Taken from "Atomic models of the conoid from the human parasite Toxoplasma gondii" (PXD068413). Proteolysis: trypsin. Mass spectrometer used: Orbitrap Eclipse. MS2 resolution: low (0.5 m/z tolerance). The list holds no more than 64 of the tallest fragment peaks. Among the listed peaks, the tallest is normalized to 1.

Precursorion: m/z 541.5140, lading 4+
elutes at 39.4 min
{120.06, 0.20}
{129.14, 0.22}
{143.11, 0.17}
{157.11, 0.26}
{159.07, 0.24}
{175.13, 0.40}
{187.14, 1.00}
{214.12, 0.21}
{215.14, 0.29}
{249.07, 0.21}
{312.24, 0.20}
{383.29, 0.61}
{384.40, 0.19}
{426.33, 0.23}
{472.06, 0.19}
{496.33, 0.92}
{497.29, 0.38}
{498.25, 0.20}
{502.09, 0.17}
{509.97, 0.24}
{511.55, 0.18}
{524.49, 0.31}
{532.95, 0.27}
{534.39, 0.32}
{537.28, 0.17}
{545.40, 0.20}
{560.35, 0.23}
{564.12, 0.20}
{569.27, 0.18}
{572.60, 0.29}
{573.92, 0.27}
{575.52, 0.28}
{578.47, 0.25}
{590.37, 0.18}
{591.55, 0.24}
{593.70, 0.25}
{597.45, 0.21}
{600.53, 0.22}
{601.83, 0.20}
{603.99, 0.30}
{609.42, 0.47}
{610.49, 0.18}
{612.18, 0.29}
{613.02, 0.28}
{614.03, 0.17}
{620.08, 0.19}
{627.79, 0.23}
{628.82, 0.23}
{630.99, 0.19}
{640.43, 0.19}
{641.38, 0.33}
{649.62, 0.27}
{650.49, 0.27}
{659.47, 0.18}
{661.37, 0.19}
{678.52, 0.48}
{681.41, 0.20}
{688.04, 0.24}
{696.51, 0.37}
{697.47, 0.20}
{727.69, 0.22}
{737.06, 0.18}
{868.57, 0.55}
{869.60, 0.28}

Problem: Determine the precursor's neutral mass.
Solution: Neutral mass = 4 × (m/z − 1.00728) = 2162.027 Da.

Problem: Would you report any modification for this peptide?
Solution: Yes, it is modified: oxidation on M2 and oxidation on M13.

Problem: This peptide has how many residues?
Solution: Length: 19 residues.

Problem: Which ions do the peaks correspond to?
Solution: 175.13 [y1 +R], 312.24 [y2 +H], 383.29 [y3 +A], 496.33 [y4 +I], 609.42 [y5 +L], 696.51 [y6 +S], 572.60 [y10²⁺], 628.82 [y11²⁺ +L], 249.07 [b2 +TM(+15.99)], 384.40 [y3 iso1], 497.29 [y4 iso1], 610.49 [y5 iso1], 697.47 [y6 iso1]

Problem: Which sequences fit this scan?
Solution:
- TM(+15.99)VYHTTGLANDM(+15.99)SLIAHR, 99%